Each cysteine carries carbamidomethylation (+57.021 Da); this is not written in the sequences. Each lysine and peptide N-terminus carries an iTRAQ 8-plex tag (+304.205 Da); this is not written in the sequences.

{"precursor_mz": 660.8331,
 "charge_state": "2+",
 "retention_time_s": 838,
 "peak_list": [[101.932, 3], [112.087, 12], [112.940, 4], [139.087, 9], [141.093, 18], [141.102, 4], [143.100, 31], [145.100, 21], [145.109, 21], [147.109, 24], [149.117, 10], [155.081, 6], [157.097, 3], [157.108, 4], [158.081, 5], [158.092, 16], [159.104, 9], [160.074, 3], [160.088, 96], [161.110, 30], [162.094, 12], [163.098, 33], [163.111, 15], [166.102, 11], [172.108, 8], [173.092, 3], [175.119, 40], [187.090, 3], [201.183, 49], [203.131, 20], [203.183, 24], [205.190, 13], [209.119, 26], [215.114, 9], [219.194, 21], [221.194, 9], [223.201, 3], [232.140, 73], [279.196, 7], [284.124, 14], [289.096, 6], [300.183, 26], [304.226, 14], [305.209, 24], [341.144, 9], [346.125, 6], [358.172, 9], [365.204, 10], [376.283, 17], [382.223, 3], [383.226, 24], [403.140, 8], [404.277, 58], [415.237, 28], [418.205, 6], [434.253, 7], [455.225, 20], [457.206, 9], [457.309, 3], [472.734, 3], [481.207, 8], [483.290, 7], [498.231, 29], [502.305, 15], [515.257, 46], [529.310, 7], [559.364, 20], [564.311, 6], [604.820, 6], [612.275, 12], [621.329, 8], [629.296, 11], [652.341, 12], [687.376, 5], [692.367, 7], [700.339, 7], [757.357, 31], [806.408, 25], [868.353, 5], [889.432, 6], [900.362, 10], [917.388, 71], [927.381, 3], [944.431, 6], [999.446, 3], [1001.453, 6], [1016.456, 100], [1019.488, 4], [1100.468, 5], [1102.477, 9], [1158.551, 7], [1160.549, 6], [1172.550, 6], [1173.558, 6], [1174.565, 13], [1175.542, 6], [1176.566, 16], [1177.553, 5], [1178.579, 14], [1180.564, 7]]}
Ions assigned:
- 175.119: y1+ +R
- 232.140: y2+ +G
- 418.205: y4+ +GE
- 515.257: y5+ +P
- 629.296: y6+ +N
- 700.339: y7+ +A
- 757.357: y8+ +G
- 917.388: y9+ +C
- 404.277: b1+ +V
- 564.311: b2+ +C
- 621.329: b3+ +G
- 692.367: b4+ +A
- 806.408: b5+ +N
- 157.108: y1-H2O+
- 158.092: y1-NH3+
- 215.114: y2-NH3+
- 498.231: y5-NH3+
- 612.275: y6-NH3+
- 900.362: y9-NH3+
- 376.283: a1+
- 284.124: int. PGE
- 289.096: int. CGA
- 341.144: int. PGEG
- 403.140: int. CGAN
- 112.087: imm. R-NH3
Match: VCGANPGEGR
P(correct): 0.99
Mods: only the fixed ones; Chemical formula: C46[13C]7H89N18[15N]O18S; Monoisotopic mass: 1319.6559 Da; Precursor error: -3.2 ppm; Explained intensity: 34%; Backbone bonds with an ion: 8 of 9; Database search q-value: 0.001; Protein match: UDP-3-O-acyl-N-acetylglucosamine deacetylase (lpxC, B0JQ20); Location: 26-35; Organism: Microcystis aeruginosa

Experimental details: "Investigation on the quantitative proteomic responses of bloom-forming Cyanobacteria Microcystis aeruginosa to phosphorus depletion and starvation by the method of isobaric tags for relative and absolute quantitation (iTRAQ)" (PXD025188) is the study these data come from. Derived from Microcystis aeruginosa. Recorded for this sample: strain: FACHB-905; material: cells; medium: BG-11 with varied phosphorus; time: 7 days; mixed conditions: phosphorus 5.4 mg/L (2 replicates), 0.054 mg/L (3 replicates), 0 mg/L (3 replicates); fraction: SCX fraction 6. Proteins were cut into peptides with trypsin. MS/MS on Q Exactive HF, fragmentation by HCD.